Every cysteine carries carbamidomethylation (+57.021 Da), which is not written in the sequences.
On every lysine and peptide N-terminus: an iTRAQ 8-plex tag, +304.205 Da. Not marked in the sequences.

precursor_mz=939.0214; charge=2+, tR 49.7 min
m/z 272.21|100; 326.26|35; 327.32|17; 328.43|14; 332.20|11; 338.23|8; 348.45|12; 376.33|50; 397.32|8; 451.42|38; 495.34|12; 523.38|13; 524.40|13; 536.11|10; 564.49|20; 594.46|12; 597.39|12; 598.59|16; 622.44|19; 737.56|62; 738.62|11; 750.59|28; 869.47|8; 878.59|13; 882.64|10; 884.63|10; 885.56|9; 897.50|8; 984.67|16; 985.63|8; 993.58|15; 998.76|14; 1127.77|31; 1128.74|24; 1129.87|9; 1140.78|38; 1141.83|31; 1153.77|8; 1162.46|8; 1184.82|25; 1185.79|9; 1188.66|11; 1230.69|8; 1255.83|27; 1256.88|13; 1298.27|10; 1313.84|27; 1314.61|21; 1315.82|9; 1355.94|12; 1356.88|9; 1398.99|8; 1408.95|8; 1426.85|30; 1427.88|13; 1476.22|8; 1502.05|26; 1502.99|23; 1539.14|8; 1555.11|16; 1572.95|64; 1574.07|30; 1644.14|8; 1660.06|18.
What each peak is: y1 at 451.42, y2 at 564.49, y4 at 750.59, y6 at 993.58, y7 at 1140.78, y8 at 1255.83, y10 at 1502.05, b1 at 376.33, b2 at 523.38, b3 at 622.44, b4 at 737.56, b5 at 884.63, b6 at 998.76, b7 at 1127.77, b8 at 1184.82, b9 at 1313.84, b10 at 1426.85, b10-H2O at 1408.95, a1 at 348.45, a2 at 495.34, a3 at 594.46, b4 iso1 at 738.62, b7 iso1 at 1128.74, y7 iso1 at 1141.83, b8 iso1 at 1185.79, y8 iso1 at 1256.88, b10 iso1 at 1427.88, y10 iso1 at 1502.99
Leading candidate: AFVDFNEGEIK
How sure: probable
Also possible: none in contention
PTMs: only the fixed ones
Mass error: +4.8 ppm
Intensity explained: 53%
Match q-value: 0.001
Protein: Inositol polyphosphate 5-phosphatase OCRL (Ocrl, D3ZGS3)
Location: 463-473
Residues the ladder does not order: none

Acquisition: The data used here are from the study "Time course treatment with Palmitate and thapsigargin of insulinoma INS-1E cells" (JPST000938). Taxonomy: Rattus rattus. Conditions of this sample: material: INS-1E insulinoma cells; strain: INS-1E. Enzyme: trypsin. Spectra were recorded on LTQ Orbitrap Velos using CID fragmentation. Fragment m/z values are accurate only to about 0.5.